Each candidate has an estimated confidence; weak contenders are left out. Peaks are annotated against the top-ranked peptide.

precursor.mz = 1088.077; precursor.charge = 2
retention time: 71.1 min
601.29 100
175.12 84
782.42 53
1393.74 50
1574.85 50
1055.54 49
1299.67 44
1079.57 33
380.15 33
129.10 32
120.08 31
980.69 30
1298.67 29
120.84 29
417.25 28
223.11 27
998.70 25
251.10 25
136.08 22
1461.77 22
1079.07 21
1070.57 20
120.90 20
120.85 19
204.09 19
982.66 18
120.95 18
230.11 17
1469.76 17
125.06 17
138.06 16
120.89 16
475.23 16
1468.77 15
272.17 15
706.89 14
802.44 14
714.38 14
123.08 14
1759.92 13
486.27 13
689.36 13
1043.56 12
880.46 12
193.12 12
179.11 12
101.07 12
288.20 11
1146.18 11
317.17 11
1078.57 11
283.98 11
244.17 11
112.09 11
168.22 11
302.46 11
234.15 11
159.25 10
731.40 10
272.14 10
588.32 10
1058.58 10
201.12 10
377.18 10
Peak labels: 175.12 -> y1 +R, 417.25 -> y3 +IE, 782.42 -> y6 +LHD, 1461.77 -> y13, 731.40 -> y13++, 1574.85 -> y14 +I, 486.27 -> b4, 601.29 -> b5 +D, 714.38 -> b6 +I, 1393.74 -> b13, 1079.07 -> parent-H2O++, 1079.57 -> parent-NH3++, 112.09 -> immonium R-NH3
Proposed peptide: SRLEDIPVASLPDLHDIER
Confidence: strong
Elemental formula: C94H155N27O32
Calculated monoisotopic mass: 2174.1331 Da
Share of listed intensity explained: 35%
Bond coverage: 6 of 18
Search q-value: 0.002
Source protein: Thyroglobulin (TG, P01266)
Taxon: Homo sapiens
Neutral mass: 2174.139 Da
Residues the ladder does not order: S1-E4, P7-D13, L14-D16, I17-E18

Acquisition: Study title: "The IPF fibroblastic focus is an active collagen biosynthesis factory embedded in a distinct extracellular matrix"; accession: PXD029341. Source species: Homo sapiens. Sample details: material: lung tissue, laser capture microdissected; clinical group: non-fibrotic control. Cleaved with trypsin. Acquisition: HCD on Q Exactive HF.